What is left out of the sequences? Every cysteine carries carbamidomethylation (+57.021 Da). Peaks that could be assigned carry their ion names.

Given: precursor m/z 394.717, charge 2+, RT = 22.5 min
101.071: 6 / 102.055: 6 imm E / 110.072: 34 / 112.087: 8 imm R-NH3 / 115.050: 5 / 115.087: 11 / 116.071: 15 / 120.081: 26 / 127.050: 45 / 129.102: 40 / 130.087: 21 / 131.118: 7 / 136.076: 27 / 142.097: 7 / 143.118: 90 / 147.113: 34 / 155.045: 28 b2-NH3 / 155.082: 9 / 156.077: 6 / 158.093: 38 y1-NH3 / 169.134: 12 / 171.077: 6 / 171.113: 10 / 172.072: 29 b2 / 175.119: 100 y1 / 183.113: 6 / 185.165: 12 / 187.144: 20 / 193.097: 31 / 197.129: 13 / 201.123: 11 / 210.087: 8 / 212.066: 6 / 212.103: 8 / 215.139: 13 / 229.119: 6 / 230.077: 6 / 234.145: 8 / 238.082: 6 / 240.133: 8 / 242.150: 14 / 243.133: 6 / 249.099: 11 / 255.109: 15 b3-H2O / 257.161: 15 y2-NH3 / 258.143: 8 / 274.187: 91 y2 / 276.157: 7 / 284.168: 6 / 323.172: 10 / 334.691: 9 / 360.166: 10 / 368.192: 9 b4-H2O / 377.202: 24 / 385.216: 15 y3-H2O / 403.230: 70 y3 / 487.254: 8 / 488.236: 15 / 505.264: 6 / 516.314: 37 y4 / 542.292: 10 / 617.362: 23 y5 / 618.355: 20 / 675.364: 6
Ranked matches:
  GNTLEVR 99%
Modifications: none | Matched intensity: 40% | Bonds covered: 5 of 6 | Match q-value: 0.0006 | Source protein: Terribly reduced optic lobes, isoform BD (trol, A0ACD4DAU3) | Residues: 2938-2944 | Organism: Drosophila melanogaster | Neutral mass: 787.419 Da

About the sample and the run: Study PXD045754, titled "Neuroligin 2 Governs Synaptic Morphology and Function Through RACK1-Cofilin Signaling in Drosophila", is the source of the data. This sample is of Drosophila melanogaster origin. Conditions of this sample: extract: affinity pull-down. Proteins were digested with trypsin. Spectra were acquired by HCD fragmentation; the instrument was Q Exactive.